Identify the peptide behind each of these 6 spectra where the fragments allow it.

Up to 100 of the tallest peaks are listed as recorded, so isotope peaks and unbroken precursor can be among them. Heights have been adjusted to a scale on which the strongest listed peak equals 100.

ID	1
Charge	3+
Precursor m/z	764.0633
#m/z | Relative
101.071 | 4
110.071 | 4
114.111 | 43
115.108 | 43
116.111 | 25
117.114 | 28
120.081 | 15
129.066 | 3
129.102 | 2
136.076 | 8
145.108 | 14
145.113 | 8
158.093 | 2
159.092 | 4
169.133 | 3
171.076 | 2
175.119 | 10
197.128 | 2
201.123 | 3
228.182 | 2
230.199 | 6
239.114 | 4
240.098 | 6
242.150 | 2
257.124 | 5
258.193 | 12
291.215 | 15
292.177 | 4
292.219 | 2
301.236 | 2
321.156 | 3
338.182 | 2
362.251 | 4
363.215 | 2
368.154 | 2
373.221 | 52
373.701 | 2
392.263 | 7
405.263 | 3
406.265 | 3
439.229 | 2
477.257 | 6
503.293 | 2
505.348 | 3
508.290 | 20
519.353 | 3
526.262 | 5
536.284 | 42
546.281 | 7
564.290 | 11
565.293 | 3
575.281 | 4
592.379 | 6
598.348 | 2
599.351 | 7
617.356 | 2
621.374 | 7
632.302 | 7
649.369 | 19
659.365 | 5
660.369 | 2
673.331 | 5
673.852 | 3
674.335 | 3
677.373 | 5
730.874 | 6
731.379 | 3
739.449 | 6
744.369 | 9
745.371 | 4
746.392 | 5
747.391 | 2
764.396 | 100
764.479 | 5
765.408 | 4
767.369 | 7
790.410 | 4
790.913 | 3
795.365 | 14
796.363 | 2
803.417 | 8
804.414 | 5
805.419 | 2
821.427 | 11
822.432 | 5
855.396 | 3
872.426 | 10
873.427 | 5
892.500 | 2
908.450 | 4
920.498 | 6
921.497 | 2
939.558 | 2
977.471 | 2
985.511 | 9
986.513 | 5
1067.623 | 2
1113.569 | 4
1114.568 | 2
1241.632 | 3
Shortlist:
1. (+144.10)-FANSLSGVQQQLQAFSTYR selected as M+1: 99%
Formula: C99[13C]3H157N28[15N]O31
Calculated monoisotopic mass: 2288.1671 Da
Stretches of unproven order: S6-G7
Peaks accounted for: 175.119 -> y1+; 338.182 -> y2+; 439.229 -> y3+; 526.262 -> y4+; 673.331 -> y5+; 744.369 -> y6+; 872.426 -> y7+; 985.511 -> y8+; 1113.569 -> y9+; 1241.632 -> y10+; 292.177 -> b1+; 363.215 -> b2+; 477.257 -> b3+; 564.290 -> b4+; 677.373 -> b5+; 821.427 -> b7+; 920.498 -> b8+; 158.093 -> y1-NH3+; 321.156 -> y2-NH3+; 855.396 -> y7-NH3+; 546.281 -> b4-H2O+; 659.365 -> b5-H2O+; 746.392 -> b6-H2O+; 803.417 -> b7-H2O+; 892.500 -> a8+; 101.071 -> imm. Q; 120.081 -> imm. F; 136.076 -> imm. Y; 145.108 -> cleaved tag; 114.111 -> tag reporter; 115.108 -> tag reporter; 116.111 -> tag reporter; 117.114 -> tag reporter; 565.293 -> b4+ isotope; 660.369 -> b5-H2O+ isotope; 674.335 -> y5+ isotope; 745.371 -> y6+ isotope; 747.391 -> b6-H2O+ isotope; 804.414 -> b7-H2O+ isotope; 805.419 -> b7-H2O+ 2nd isotope; 822.432 -> b7+ isotope; 873.427 -> y7+ isotope; 921.497 -> b8+ isotope; 986.513 -> y8+ isotope; 1114.568 -> y9+ isotope

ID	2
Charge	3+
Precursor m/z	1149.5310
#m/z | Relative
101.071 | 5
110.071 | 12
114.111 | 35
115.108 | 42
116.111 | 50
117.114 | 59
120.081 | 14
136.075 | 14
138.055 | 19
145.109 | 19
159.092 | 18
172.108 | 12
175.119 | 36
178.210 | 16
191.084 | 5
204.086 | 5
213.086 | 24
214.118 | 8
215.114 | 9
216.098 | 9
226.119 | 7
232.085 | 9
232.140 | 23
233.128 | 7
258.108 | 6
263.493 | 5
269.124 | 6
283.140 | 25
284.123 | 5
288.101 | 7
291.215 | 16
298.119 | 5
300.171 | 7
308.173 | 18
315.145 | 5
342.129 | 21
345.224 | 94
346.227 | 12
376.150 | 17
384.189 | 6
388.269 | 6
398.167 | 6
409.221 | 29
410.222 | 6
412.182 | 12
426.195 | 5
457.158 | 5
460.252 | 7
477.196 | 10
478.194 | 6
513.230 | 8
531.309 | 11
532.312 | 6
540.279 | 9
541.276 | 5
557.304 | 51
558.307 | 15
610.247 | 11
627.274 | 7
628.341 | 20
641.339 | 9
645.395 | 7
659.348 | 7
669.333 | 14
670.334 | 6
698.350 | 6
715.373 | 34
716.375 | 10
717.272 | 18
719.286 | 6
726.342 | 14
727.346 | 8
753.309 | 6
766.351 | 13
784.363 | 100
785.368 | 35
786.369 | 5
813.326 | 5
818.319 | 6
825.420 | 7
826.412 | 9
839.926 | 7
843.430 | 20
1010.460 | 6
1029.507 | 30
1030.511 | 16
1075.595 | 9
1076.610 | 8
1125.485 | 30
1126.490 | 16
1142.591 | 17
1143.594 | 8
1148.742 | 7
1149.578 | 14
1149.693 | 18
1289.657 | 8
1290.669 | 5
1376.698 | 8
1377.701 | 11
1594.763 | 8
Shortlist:
1. (+144.10)-YTPYDPEDPGQETNVSMSFIWQSAPDIGR selected as M+2: 80%
2. (+144.10)-YTPYDPEDPGQETN(+0.98)VSMSFIWQSAPDIGR selected as M+1: 15%
The 1 Da shift has two readings: isotope or deamidation.
Peaks accounted for, taking the likeliest candidate: 175.119 -> y1+; 232.140 -> y2+; 345.224 -> y3+; 460.252 -> y4+; 557.304 -> y5+; 628.341 -> y6+; 715.373 -> y7+; 843.430 -> y8+; 1029.507 -> y9+; 1142.591 -> y10+; 1289.657 -> y11+; 1376.698 -> y12+; 1594.763 -> y14+; 308.173 -> b1+; 409.221 -> b2+; 669.333 -> b4+; 784.363 -> b5+; 1010.460 -> b7+; 1125.485 -> b8+; 215.114 -> y2-NH3+; 540.279 -> y5-NH3+; 698.350 -> y7-NH3+; 825.420 -> y8-H2O+; 826.412 -> y8-NH3+; 766.351 -> b5-H2O+; 641.339 -> a4+; 213.086 -> internal-DP; 214.118 -> internal-NV; 216.098 -> internal-TN; 258.108 -> internal-QE; 283.140 -> internal-PGQ; 284.123 -> internal-APD; 300.171 -> internal-IW; 315.145 -> internal-WQ; 342.129 -> internal-DPE; 376.150 -> internal-PYD; 384.189 -> internal-QSAP; 398.167 -> internal-DPGQ; 412.182 -> internal-PGQE; 457.158 -> internal-DPED; 477.196 -> internal-TPYD; 513.230 -> internal-PGQET; 627.274 -> internal-PGQETN; 717.272 -> internal-PYDPED; 101.071 -> imm. Q; 120.081 -> imm. F; 136.075 -> imm. Y; 159.092 -> imm. W; 145.109 -> cleaved tag; 114.111 -> tag reporter; 115.108 -> tag reporter; 116.111 -> tag reporter; 117.114 -> tag reporter; 346.227 -> y3+ isotope; 410.222 -> b2+ isotope; 558.307 -> y5+ isotope; 670.334 -> b4+ isotope; 716.375 -> y7+ isotope; 785.368 -> b5+ isotope; 786.369 -> b5+ 2nd isotope; 1030.511 -> y9+ isotope; 1126.490 -> b8+ isotope; 1143.594 -> y10+ isotope; 1290.669 -> y11+ isotope; 1377.701 -> y12+ isotope

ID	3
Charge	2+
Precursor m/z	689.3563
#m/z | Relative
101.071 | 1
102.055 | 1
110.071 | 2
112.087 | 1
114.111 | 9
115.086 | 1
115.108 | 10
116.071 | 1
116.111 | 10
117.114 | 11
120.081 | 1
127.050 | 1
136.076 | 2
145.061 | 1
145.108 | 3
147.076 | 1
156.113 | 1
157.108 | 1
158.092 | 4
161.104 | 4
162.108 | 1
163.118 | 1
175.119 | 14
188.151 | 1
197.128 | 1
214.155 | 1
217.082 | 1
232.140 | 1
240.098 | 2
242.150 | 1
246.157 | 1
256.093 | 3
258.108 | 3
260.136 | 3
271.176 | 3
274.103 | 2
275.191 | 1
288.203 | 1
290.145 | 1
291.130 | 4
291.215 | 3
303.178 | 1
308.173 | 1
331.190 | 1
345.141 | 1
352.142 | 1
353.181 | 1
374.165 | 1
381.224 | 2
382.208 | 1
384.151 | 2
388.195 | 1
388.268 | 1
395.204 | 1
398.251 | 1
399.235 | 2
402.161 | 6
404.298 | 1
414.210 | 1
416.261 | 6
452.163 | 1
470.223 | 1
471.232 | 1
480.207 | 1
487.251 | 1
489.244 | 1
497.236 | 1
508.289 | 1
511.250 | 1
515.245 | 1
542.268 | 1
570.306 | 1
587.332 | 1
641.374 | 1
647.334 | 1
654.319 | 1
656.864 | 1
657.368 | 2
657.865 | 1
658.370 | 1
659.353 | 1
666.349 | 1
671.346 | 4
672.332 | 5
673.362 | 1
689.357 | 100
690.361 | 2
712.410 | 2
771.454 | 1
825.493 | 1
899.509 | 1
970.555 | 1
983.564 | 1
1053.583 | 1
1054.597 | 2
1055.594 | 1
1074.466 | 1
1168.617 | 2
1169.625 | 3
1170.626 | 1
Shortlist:
1. (+144.10)-DM(+15.99)AQIAPMLAR selected as M+1: 90%
Formula: C55[13C]3H101N16[15N]O17S2
Calculated monoisotopic mass: 1375.7074 Da
Stretches of unproven order: I5-A6, P7-L9
Peaks accounted for: 175.119 -> y1+; 246.157 -> y2+; 587.332 -> y5+; 771.454 -> y7+; 899.509 -> y8+; 970.555 -> y9+; 260.136 -> b1+; 157.108 -> y1-H2O+; 158.092 -> y1-NH3+; 570.306 -> y5-NH3+; 1053.583 -> y10-CH4SO+; 414.210 -> b3-CH4SO+; 542.268 -> b4-CH4SO+; 232.140 -> a1+; 656.864 -> precursor-CH4SO++; 101.071 -> imm. Q; 112.087 -> imm. R-NH3; 145.108 -> cleaved tag; 114.111 -> tag reporter; 115.108 -> tag reporter; 116.111 -> tag reporter; 117.114 -> tag reporter; 657.368 -> precursor-CH4SO++ isotope; 657.865 -> precursor-CH4SO++ 2nd isotope; 658.370 -> precursor-CH4SO++ 3rd isotope

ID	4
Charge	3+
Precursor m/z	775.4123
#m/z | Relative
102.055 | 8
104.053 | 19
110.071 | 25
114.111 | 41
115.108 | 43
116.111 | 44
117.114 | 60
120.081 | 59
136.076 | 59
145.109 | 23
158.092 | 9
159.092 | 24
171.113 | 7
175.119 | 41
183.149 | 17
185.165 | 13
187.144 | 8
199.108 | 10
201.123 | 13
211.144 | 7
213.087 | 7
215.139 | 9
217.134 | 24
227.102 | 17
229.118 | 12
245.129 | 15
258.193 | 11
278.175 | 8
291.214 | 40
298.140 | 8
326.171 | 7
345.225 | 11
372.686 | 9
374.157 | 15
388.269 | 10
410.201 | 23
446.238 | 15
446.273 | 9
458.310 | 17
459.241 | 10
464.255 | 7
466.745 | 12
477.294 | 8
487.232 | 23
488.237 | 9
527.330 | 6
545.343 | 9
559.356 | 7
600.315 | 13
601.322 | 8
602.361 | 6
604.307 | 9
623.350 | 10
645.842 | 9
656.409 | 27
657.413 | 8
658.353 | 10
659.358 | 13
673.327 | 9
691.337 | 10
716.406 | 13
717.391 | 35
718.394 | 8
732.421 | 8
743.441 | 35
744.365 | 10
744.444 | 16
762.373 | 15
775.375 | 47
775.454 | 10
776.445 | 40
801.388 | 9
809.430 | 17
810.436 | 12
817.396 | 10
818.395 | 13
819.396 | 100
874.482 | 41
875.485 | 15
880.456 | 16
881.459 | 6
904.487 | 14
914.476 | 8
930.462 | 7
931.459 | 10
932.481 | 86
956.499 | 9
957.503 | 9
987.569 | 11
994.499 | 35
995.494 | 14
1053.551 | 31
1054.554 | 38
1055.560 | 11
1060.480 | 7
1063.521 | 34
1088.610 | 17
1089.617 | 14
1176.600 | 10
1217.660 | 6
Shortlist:
1. (+144.10)-LSISGN(+0.98)YNLETLMSPLGITR: 98%
Formula: C99[13C]3H170N25[15N]O33S
Calculated monoisotopic mass: 2323.2215 Da
Stretches of unproven order: G17-T19
Peaks accounted for: 175.119 -> y1+; 446.273 -> y4+; 559.356 -> y5+; 656.409 -> y6+; 743.441 -> y7+; 874.482 -> y8+; 987.569 -> y9+; 1088.610 -> y10+; 1217.660 -> y11+; 258.193 -> b1+; 345.225 -> b2+; 458.310 -> b3+; 545.343 -> b4+; 602.361 -> b5+; 717.391 -> b6+; 880.456 -> b7+; 994.499 -> b8+; 158.092 -> y1-NH3+; 527.330 -> b4-H2O+; 102.055 -> imm. E; 104.053 -> imm. M; 136.076 -> imm. Y; 145.109 -> cleaved tag; 114.111 -> tag reporter; 115.108 -> tag reporter; 116.111 -> tag reporter; 117.114 -> tag reporter; 657.413 -> y6+ isotope; 718.394 -> b6+ isotope; 744.444 -> y7+ isotope; 875.485 -> y8+ isotope; 881.459 -> b7+ isotope; 995.494 -> b8+ isotope; 1089.617 -> y10+ isotope

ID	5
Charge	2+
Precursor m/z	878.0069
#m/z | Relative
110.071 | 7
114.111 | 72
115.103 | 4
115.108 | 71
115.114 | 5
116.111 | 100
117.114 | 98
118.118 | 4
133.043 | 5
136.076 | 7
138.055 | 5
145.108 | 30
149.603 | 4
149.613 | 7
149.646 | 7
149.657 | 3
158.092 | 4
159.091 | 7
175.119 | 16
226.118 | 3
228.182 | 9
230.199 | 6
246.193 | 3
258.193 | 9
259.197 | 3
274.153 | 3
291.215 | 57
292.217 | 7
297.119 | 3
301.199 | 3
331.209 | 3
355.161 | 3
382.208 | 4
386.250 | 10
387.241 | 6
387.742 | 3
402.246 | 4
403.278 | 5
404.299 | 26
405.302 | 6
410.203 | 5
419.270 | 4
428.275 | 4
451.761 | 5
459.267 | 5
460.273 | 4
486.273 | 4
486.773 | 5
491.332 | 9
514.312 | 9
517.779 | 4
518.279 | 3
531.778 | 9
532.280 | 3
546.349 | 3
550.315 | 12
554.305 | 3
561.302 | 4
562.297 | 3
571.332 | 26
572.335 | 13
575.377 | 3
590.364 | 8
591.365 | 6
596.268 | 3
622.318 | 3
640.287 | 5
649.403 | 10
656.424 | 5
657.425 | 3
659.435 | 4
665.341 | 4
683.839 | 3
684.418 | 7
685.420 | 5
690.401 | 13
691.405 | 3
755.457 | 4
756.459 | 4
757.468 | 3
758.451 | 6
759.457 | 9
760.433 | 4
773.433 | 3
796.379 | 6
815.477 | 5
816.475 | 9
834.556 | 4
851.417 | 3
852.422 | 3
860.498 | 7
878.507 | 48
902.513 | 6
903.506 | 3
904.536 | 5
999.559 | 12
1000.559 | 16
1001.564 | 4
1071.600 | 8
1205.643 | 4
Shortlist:
1. (+144.10)-LQQGIAPSGPAGELK(+144.10) selected as M+1: 99%
Formula: C72[13C]6H132N20[15N]2O23
Calculated monoisotopic mass: 1752.9978 Da
Stretches of unproven order: P10-A11, G12-E13
Peaks accounted for: 291.215 -> y1+; 404.299 -> y2+; 590.364 -> y4+; 758.451 -> y6+; 815.477 -> y7+; 902.513 -> y8+; 451.761 -> y8++; 999.559 -> y9+; 258.193 -> b1+; 386.250 -> b2+; 514.312 -> b3+; 571.332 -> b4+; 684.418 -> b5+; 755.457 -> b6+; 554.305 -> b4-NH3+; 230.199 -> a1+; 656.424 -> a5+; 226.118 -> internal-GPA; 355.161 -> internal-PAGE; 410.203 -> internal-PSGPA; 145.108 -> cleaved tag; 114.111 -> tag reporter; 115.103 -> tag reporter; 115.108 -> tag reporter; 115.114 -> tag reporter; 116.111 -> tag reporter; 117.114 -> tag reporter; 118.118 -> tag reporter isotope; 259.197 -> b1+ isotope; 292.217 -> y1+ isotope; 405.302 -> y2+ isotope; 572.335 -> b4+ isotope; 591.365 -> y4+ isotope; 657.425 -> a5+ isotope; 685.420 -> b5+ isotope; 756.459 -> b6+ isotope; 757.468 -> b6+ 2nd isotope; 759.457 -> y6+ isotope; 816.475 -> y7+ isotope; 1000.559 -> y9+ isotope; 1001.564 -> y9+ 2nd isotope

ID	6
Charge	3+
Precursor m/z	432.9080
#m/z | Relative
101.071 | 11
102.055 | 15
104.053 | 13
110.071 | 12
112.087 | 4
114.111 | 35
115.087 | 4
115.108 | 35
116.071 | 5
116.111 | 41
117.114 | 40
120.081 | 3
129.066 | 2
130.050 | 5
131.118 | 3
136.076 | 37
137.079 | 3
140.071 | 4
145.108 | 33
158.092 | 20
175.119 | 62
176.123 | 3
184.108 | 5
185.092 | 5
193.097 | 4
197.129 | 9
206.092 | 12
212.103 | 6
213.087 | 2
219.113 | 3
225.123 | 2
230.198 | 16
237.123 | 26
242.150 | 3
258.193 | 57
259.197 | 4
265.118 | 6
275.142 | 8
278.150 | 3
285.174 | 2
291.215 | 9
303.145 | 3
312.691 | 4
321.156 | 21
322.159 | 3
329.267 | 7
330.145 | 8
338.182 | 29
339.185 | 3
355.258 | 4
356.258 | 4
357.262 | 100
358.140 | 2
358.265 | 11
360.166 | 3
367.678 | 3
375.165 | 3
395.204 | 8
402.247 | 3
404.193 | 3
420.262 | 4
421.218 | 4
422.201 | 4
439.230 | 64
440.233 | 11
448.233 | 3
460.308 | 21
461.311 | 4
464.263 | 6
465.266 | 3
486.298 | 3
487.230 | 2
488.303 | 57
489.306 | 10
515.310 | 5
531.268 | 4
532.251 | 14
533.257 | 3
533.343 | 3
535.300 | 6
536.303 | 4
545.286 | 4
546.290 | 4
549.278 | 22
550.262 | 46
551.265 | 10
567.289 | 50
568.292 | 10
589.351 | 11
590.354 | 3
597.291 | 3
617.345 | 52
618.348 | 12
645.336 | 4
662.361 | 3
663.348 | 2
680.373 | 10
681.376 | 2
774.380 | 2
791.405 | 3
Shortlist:
1. (+144.10)-IVMELQTYR: 99%
Formula: C55[13C]3H97N14[15N]O16S
Calculated monoisotopic mass: 1295.7029 Da
Cleavage: one end was not made by the enzyme
Stretches of unproven order: none
Peaks accounted for: 175.119 -> y1+; 338.182 -> y2+; 439.230 -> y3+; 567.289 -> y4+; 680.373 -> y5+; 258.193 -> b1+; 357.262 -> b2+; 488.303 -> b3+; 617.345 -> b4+; 158.092 -> y1-NH3+; 321.156 -> y2-NH3+; 421.218 -> y3-H2O+; 422.201 -> y3-NH3+; 549.278 -> y4-H2O+; 550.262 -> y4-NH3+; 275.142 -> y4-H2O++; 662.361 -> y5-H2O+; 663.348 -> y5-NH3+; 791.405 -> y6-H2O+; 230.198 -> a1+; 329.267 -> a2+; 460.308 -> a3+; 589.351 -> a4+; 237.123 -> internal-TY-CO; 242.150 -> internal-LQ; 265.118 -> internal-TY; 101.071 -> imm. Q; 102.055 -> imm. E; 104.053 -> imm. M; 112.087 -> imm. R-NH3; 136.076 -> imm. Y; 145.108 -> cleaved tag; 114.111 -> tag reporter; 115.108 -> tag reporter; 116.111 -> tag reporter; 117.114 -> tag reporter; 137.079 -> imm. Y isotope; 176.123 -> y1+ isotope; 259.197 -> b1+ isotope; 322.159 -> y2-NH3+ isotope; 339.185 -> y2+ isotope; 358.265 -> b2+ isotope; 440.233 -> y3+ isotope; 461.311 -> a3+ isotope; 489.306 -> b3+ isotope; 551.265 -> y4-NH3+ isotope; 568.292 -> y4+ isotope; 590.354 -> a4+ isotope; 618.348 -> b4+ isotope; 681.376 -> y5+ isotope

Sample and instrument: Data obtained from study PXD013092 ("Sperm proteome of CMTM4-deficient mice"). Sample origin: Mus musculus. Proteolysis was carried out with trypsin. Mass spectrometer used: Q Exactive.